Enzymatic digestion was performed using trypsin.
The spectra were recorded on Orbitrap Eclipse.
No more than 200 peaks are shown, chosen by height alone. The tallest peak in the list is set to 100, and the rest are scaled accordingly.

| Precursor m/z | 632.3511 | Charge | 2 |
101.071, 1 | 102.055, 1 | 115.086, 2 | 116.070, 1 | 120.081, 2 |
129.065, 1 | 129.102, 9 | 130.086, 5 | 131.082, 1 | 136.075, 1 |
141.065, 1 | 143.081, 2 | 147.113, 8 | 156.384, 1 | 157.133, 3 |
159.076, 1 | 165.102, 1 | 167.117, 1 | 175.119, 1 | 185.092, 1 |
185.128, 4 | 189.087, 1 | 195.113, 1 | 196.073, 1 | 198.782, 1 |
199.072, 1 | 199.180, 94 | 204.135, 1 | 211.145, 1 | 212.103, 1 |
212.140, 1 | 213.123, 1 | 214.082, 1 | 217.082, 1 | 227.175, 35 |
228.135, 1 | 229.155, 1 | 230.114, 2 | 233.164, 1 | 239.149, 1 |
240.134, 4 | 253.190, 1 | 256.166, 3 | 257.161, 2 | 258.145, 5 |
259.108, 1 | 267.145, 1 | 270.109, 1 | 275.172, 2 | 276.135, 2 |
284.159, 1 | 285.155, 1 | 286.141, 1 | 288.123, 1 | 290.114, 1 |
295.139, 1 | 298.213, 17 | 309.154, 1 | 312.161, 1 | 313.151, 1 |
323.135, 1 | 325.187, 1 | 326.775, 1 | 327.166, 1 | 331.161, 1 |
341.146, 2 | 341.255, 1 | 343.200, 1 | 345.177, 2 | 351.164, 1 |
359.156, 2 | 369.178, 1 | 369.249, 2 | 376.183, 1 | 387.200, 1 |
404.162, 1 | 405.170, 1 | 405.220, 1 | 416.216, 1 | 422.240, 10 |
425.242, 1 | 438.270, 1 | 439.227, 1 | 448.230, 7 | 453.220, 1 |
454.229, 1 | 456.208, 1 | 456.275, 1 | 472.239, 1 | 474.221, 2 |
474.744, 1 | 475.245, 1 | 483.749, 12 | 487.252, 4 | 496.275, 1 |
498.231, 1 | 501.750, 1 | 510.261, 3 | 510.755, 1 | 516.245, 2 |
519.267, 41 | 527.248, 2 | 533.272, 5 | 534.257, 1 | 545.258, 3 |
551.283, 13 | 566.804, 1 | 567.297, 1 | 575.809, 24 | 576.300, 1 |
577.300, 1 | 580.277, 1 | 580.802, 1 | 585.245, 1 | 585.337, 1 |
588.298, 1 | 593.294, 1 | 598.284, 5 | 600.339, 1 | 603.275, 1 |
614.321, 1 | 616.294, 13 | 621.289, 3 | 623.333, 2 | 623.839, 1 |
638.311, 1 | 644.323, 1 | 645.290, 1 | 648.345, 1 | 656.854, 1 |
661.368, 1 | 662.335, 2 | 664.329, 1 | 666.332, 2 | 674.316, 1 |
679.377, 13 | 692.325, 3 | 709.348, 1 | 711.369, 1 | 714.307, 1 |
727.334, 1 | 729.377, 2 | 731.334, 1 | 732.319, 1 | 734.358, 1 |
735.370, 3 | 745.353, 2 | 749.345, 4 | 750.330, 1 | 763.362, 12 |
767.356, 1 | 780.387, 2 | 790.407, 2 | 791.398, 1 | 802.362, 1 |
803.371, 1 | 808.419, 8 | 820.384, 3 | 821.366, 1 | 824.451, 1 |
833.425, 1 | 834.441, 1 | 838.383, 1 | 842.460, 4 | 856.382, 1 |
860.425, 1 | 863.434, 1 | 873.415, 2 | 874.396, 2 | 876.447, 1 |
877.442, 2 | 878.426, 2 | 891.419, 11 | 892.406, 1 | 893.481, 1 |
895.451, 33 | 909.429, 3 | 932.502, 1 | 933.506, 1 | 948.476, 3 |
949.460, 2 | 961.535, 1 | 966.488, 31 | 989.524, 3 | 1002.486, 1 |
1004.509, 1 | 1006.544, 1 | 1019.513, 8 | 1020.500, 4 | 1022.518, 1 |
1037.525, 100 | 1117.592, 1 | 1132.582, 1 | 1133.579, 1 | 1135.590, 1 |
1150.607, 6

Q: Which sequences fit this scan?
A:
  IIAASEKEFQK (prob. 99%)

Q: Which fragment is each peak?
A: y1 at 147.11; y2 at 275.17; y3 at 422.24; y4 at 551.28; y5 at 679.38; y6 at 808.42; y7 at 895.45; y7^2 at 448.23; y8 at 966.49; y8^2 at 483.75; y9 at 1037.53; y9^2 at 519.27; y10 at 1150.61; y10^2 at 575.81; b2 at 227.18; b3 at 298.21; b4 at 369.25; b8 at 842.46; b9 at 989.52; b10 at 1117.59; y1-H2O at 129.10; y1-NH3 at 130.09; y2-H2O at 257.16; y2-NH3 at 258.15; y4-H2O at 533.27; y4-NH3 at 534.26; y5-H2O at 661.37; y6-H2O at 790.41; y6-NH3 at 791.40; y7-H2O at 877.44; y7-NH3 at 878.43; y7-H2O^2 at 439.23; y8-H2O at 948.48; y8-NH3 at 949.46; y8-H2O^2 at 474.74; y9-H2O at 1019.51; y9-NH3 at 1020.50; y9-H2O^2 at 510.26; y9-NH3^2 at 510.76; y10-H2O^2 at 566.80; y10-NH3^2 at 567.30; b5-H2O at 438.27; b8-H2O at 824.45; a2 at 199.18; a4 at 341.26; a9 at 961.54; internal-AA-CO at 115.09; internal-AS-CO at 131.08; internal-AS-H2O at 141.07; internal-AA at 143.08; internal-IA-CO at 157.13; internal-AS at 159.08; internal-IA at 185.13; internal-SE-CO at 189.09; internal-SE-H2O at 199.07; internal-AAS-H2O at 212.10; internal-SE at 217.08; internal-AAS at 230.11; internal-IAA at 256.17; internal-FQ at 276.14; internal-SEK-H2O at 327.17; internal-IAAS at 343.20; internal-SEK at 345.18; internal-AASE at 359.16; internal-ASEK at 416.22; internal-SEKE at 474.22; immonium Q at 101.07; immonium E at 102.06; immonium F at 120.08; y8-H2O^2 13C at 475.25

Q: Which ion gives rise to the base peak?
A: What appears at m/z 1037.525 is y9, namely the last 9 residues (AASEKEFQK), charge 1+.